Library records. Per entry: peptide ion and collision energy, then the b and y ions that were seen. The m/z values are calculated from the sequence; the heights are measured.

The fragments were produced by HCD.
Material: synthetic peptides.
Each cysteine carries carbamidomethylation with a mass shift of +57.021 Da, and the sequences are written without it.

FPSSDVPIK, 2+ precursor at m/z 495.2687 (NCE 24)
147.11 6 y1
245.13 14 b2
260.20 1 y2
332.16 2 b3
357.25 8 y3
373.21 1 y7^2
419.19 1 b4
421.73 100 y8^2
456.32 7 y4
534.22 4 b5
571.34 2 y5
633.29 4 b6
658.38 6 y6
730.34 1 b7
745.41 42 y7
842.46 15 y8

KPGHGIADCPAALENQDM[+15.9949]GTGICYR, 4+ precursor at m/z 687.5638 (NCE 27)
175.12 10 y1
226.15 4 b2
249.61 3 y3^2
283.18 1 b3
295.67 1 b6^2
306.15 2 y4^2
331.19 3 b7^2
334.66 2 y5^2
338.18 15 y2
368.85 1 b11^3
385.19 5 y6^2
388.71 13 b8^2
392.53 3 b12^3
420.24 3 b4
430.22 1 b13^3
468.72 57 b9^2
477.26 2 b5
487.22 8 y8^2
498.21 52 y3
511.25 3 b15^3
517.25 27 b10^2
544.73 5 y9^2
552.77 70 b11^2
553.94 1 b16^3
588.28 100 b12^2
590.34 6 b6
608.76 3 y10^2
611.30 13 y4
641.29 1 b18^3
644.83 45 b13^2
661.38 7 b7
665.78 7 y11^2
668.32 76 y5
709.35 34 b14^2
730.30 2 y12^2
766.37 14 b15^2
769.37 20 y6
776.40 19 b8
786.84 5 y13^2
822.36 8 y22^3
822.36 8 y14^2
826.39 67 y7
830.40 10 b16^2
841.37 2 y23^3
857.88 2 y15^2
858.38 1 b24^3
887.91 17 b17^2
906.41 16 y16^2
936.44 43 b9
961.43 3 b18^2
973.42 18 y8
986.42 2 y17^2
989.94 4 b19^2
1068.98 5 b21^2
1088.45 19 y9
1104.53 6 b11
1175.56 10 b12
1216.51 2 y10
1288.65 3 b13
1330.55 3 y11

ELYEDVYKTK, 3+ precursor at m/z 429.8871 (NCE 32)
147.11 25 y1
243.13 6 b2
248.16 57 y2
270.16 6 y4^2
319.70 15 y5^2
376.26 50 y3
377.21 16 y6^2
406.20 1 b3
441.73 19 y7^2
523.26 31 y8^2
539.32 100 y4
579.81 1 y9^2
638.39 33 y5
753.41 85 y6
882.46 40 y7
1045.52 2 y8

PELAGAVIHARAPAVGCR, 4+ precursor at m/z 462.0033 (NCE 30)
175.12 4 y1
227.10 29 b2
246.12 2 y4^2
296.16 2 y8^3
330.17 3 y6^2
335.15 1 y2
340.19 9 b3
365.53 33 y10^3
372.55 2 b11^3
392.17 9 y3
396.23 2 b12^3
403.22 10 y11^3
411.22 4 b4
428.58 1 b13^3
436.24 6 y12^3
443.74 4 y8^2
444.75 2 b9^2
452.26 2 b14^3
459.92 5 y13^3
468.25 4 b5
478.93 15 y14^3
479.26 45 y9^2
491.24 6 y4
502.61 23 y15^3
504.29 1 b16^3
539.28 26 b6
540.30 14 y16^3
547.79 100 y10^2
562.28 3 y5
583.32 3 y17^3
593.84 2 b12^2
604.33 52 y11^2
638.35 11 b7
653.86 18 y12^2
659.33 5 y6
677.88 2 b14^2
689.38 8 y13^2
717.89 53 y14^2
730.37 4 y7
751.43 1 b8
753.41 52 y15^2
809.95 1 y16^2

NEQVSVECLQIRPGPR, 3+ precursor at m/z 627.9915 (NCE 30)
175.12 4 y1
244.09 11 b2
372.15 20 b3
426.25 1 y4
468.79 1 y8^2
471.22 4 b4
548.81 9 y9^2
613.33 26 y10^2
662.86 16 y11^2
706.38 100 y12^2
755.91 67 y13^2
819.94 47 y14^2
884.46 2 y15^2

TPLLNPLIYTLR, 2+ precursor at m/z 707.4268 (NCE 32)
175.12 28 y1
199.11 27 b2
312.19 65 b3
389.25 4 y3
425.28 23 b4
438.27 13 y7^2
539.32 19 b5
552.31 9 y4
656.90 9 y11^2
665.40 12 y5
875.53 100 y7
989.58 62 y8
1102.66 26 y9
1215.75 10 y10

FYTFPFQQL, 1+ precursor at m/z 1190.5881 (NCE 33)
132.10 7 y1
260.16 18 y2
311.14 63 b2
388.22 25 y3
412.19 59 b3
535.29 8 y4
632.34 100 y5
656.31 6 b5
779.41 20 y6